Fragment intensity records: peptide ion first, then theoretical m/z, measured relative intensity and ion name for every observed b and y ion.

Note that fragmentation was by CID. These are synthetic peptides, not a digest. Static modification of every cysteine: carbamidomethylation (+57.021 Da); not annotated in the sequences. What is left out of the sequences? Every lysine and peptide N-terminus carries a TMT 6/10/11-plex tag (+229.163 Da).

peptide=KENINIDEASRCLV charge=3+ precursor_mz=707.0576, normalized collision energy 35
231.170 1 y2
274.155 1 y4²⁺
294.218 4 b1²⁺
358.739 26 b2²⁺
391.201 1 y3
415.760 52 b3²⁺
417.711 1 y7²⁺
472.302 27 b4²⁺
475.224 1 y8²⁺
529.324 70 b5²⁺
531.766 2 y9²⁺
547.302 4 y4
585.866 26 b6²⁺
587.428 7 b1
588.788 4 y10²⁺
634.334 27 y5
643.379 100 b7²⁺
707.901 9 b8²⁺
716.471 3 b2
743.419 16 b9²⁺
786.935 10 b10²⁺
830.514 8 b3
834.414 62 y7
864.986 4 b11²⁺
943.598 4 b4
945.001 3 b12²⁺
949.441 40 y8
1001.543 4 b13²⁺
1057.641 5 b5
1062.525 14 y9
1176.568 16 y10
1289.652 3 y11
1403.695 4 y12
1532.737 1 y13

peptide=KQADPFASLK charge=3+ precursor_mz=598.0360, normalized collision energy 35
376.276 2 y1
393.766 1 b3²⁺
451.279 100 b4²⁺
489.360 1 y2
573.340 2 b6²⁺
576.392 3 y3
608.858 1 b7²⁺
647.429 2 y4
891.550 29 y6
901.551 2 b4

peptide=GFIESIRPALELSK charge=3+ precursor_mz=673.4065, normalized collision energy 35
287.192 9 b1
288.700 1 y3²⁺
376.276 19 y1
434.260 28 b2
445.281 2 y6²⁺
463.308 42 y2
493.808 5 y7²⁺
516.806 92 b7²⁺
547.344 30 b3
565.332 2 b8²⁺
571.858 7 y8²⁺
576.392 64 y3
600.851 7 b9²⁺
628.400 7 y9²⁺
657.393 4 b10²⁺
671.916 2 y10²⁺
676.387 53 b4
705.434 31 y4
721.914 38 b11²⁺
736.438 14 y11²⁺
763.419 33 b5
778.456 6 b12²⁺
792.980 19 y12²⁺
818.518 21 y5
821.972 7 b13²⁺
866.514 13 y13²⁺
876.503 20 b6
889.556 7 y6
986.608 100 y7
1032.604 5 b7
1313.778 1 b10
1442.820 2 b11
1555.905 1 b12